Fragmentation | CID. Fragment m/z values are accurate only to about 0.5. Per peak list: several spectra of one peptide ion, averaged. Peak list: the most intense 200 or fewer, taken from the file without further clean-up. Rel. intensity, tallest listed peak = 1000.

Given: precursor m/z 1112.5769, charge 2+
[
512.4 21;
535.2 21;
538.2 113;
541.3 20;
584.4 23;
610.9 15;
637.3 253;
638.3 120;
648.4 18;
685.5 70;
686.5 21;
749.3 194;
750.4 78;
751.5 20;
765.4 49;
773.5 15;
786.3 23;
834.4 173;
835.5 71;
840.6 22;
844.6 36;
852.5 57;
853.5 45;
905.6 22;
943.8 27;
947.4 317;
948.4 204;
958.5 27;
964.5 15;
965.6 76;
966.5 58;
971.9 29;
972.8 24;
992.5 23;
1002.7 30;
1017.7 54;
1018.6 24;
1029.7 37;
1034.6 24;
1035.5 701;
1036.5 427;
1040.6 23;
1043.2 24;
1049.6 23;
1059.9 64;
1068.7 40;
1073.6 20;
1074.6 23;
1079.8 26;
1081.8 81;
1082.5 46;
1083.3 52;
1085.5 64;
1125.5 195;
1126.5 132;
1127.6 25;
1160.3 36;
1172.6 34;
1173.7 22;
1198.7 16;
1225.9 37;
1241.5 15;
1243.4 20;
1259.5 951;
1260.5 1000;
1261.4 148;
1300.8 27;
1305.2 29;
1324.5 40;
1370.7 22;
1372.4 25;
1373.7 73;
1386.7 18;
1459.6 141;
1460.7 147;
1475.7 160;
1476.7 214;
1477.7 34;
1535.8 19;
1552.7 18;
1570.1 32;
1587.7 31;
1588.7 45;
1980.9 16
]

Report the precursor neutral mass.
2223.139 Da [(m/z − 1.00728) × 2].

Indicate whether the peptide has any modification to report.
Yes, the peptide bears cyclisation to pyroglutamate on Q1, carbamidomethylation on C10 and oxidation on M17.

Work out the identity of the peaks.
535.2 = y4; 538.2 = b5; 637.3 = b6; 638.3 = b6 isotope; 749.3 = y6; 750.4 = y6 isotope; 765.4 = b7; 834.4 = b8-H2O; 852.5 = b8; 947.4 = b9-H2O; 965.6 = b9; 966.5 = b9 isotope; 1082.5 = y10-NH3; 1125.5 = b10; 1126.5 = b10 isotope; 1241.5 = y11-H2O; 1259.5 = y11; 1459.6 = y13; 1460.7 = y13 isotope; 1475.7 = b14; 1587.7 = y14

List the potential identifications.
Q[Gln->pyro-Glu]LLAEVQSIC[Carbamidomethyl]PPGVTIM[Oxidation]NVR
Estimated confidence: 0.99

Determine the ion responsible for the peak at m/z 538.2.
The signal at m/z 538.2 corresponds to b5, namely the first 5 residues (QLLAE), charge 1+.